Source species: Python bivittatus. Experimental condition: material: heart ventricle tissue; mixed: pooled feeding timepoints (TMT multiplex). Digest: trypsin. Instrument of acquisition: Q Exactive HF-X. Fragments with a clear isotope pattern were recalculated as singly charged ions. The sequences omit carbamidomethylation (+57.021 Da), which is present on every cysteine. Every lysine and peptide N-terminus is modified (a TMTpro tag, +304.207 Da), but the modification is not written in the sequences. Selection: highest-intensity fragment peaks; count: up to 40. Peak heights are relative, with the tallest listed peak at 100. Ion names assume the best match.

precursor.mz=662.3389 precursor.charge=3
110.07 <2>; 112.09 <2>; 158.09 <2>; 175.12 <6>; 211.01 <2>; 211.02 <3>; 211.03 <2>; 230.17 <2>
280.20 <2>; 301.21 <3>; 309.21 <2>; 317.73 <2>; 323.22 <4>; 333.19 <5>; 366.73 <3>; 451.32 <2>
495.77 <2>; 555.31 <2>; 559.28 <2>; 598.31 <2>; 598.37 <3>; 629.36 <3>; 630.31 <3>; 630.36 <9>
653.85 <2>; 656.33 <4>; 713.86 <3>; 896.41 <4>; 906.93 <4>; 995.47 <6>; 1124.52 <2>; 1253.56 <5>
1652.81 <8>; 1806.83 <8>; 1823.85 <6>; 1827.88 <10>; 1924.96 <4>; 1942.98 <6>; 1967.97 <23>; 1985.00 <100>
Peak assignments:
m/z 112.09: immonium R-NH3
m/z 158.09: y1-NH3+
m/z 175.12: y1+
m/z 309.21: b2++
m/z 333.19: y3+
m/z 366.73: b3++
m/z 495.77: b5++
m/z 559.28: y5+
m/z 656.33: prec-H2O+++
m/z 713.86: b9++
m/z 896.41: y8+
m/z 995.47: y9+
m/z 1124.52: y10+
m/z 1253.56: y11+
m/z 1652.81: b11+
m/z 1985.00: prec+
Suggested sequence: RRDEEVSYSPETGR
Reliability: secure
Modifications: only the fixed ones
Calculated monoisotopic mass: 1983.9935 Da
Error: +0.7 ppm
Intensity explained: 59%
Backbone bonds with an ion: 8 of 13
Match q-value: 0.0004
From protein: WW domain-binding protein 11 (WBP11, A0A9F2N355)
Protein positions: 229-242
Organism: Python bivittatus
Neutral mass: 1983.995 Da
Order taken from the database: R1-R2, S7-S9, P10-E11, T12-G13